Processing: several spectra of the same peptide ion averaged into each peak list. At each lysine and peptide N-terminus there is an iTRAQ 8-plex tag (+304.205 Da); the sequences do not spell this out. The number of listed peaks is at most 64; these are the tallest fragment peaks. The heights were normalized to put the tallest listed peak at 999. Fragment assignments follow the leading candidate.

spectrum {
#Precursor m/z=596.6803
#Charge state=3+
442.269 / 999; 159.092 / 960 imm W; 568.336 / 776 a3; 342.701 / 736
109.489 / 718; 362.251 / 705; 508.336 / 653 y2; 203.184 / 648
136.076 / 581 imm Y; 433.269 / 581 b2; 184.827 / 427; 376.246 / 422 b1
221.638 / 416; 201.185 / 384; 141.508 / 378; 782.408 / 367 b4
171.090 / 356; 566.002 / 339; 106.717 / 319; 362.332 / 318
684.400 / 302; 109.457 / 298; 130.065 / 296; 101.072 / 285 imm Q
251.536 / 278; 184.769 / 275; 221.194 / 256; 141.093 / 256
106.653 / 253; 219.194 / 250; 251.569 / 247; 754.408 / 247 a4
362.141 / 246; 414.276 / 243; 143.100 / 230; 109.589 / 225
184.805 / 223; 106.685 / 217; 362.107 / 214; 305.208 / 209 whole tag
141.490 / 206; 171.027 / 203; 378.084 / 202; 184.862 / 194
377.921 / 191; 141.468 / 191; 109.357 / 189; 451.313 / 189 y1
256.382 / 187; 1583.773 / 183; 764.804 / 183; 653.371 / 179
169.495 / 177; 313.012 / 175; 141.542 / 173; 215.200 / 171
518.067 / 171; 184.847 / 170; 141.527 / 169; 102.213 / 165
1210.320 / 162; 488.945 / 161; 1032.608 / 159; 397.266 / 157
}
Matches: {"AGYWVQTGIGK": "99%"}
PTMs: only the fixed ones | Formula: C69[13C]14H130N20[15N]2O21 | Calculated mass: 1787.0191 Da | Bonds covered: 5 of 10 | From protein: Lectin-like protein (LLP, Q9LZF5) | Position in protein: 176-186

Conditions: Taxonomy: Arabidopsis thaliana. The fragmentation method was HCD.